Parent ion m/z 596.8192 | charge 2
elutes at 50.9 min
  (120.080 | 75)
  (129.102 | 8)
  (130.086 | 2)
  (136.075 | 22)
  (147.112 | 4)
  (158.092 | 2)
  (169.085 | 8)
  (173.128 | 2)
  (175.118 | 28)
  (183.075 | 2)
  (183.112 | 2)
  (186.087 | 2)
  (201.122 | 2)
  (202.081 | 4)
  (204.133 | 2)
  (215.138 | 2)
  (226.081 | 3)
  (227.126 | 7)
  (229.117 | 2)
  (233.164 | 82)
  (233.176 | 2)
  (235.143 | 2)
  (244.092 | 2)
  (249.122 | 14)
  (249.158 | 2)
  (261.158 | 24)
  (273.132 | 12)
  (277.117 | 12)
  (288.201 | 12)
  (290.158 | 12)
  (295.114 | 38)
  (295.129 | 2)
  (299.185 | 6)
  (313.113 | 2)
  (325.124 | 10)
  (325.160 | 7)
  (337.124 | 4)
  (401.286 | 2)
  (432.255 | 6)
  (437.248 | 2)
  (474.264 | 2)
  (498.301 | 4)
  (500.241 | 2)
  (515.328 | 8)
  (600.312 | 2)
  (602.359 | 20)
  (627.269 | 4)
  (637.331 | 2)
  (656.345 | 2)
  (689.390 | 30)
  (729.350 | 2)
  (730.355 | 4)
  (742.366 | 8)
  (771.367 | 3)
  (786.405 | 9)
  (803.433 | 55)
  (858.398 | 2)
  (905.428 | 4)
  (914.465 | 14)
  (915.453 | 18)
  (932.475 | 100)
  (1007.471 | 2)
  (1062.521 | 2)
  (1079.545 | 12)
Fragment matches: {"imm F": 120.080, "y1-NH3": 158.092, "y1": 175.118, "int. NS": 202.081, "int. EN-H2O": 226.081, "a2": 233.164, "int. EN": 244.092, "int. FE-CO": 249.122, "b2": 261.158, "int. FE": 277.117, "y2": 288.201, "y3": 401.286, "y4-NH3": 498.301, "y4": 515.328, "y5": 602.359, "y6": 689.390, "y7-NH3": 786.405, "y7": 803.433, "b8": 905.428, "y8-H2O": 914.465, "y8-NH3": 915.453, "y8": 932.475, "y9-NH3": 1062.521, "y9": 1079.545}
ID: LFENSSNIIR [99%]
Precursor mass error: -0.8 ppm
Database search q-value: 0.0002
Organism: Saccharomyces cerevisiae
Stretches of unproven order: none

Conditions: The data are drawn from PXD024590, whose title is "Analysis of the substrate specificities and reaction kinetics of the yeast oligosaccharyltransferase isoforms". The sample derives from Saccharomyces cerevisiae. The sample was digested using trypsin. How were the spectra acquired? On Q Exactive, using HCD.